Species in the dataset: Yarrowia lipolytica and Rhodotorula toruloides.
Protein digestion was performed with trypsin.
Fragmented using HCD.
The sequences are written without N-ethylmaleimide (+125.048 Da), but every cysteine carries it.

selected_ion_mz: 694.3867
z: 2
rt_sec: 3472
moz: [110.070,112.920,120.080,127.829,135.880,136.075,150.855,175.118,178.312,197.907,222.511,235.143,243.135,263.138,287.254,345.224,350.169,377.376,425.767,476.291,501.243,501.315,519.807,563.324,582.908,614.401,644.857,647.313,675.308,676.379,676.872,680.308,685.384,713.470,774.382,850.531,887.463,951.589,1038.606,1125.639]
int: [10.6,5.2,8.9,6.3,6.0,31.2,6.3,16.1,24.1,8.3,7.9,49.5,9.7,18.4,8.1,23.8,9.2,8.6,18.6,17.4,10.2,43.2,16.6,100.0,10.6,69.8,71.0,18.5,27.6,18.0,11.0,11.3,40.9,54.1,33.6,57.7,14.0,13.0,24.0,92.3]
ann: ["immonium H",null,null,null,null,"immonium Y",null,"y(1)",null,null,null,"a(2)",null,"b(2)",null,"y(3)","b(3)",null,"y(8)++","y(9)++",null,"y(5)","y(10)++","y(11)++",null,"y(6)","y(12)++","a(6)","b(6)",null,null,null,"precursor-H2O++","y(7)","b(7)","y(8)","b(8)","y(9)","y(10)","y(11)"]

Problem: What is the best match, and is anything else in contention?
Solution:
#1 VYSSTHVIGVGIR (0.99)

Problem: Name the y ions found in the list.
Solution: y1, y3, y5, y6, y7, y8, y9, y10, y11 and y12.

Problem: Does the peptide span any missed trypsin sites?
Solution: No.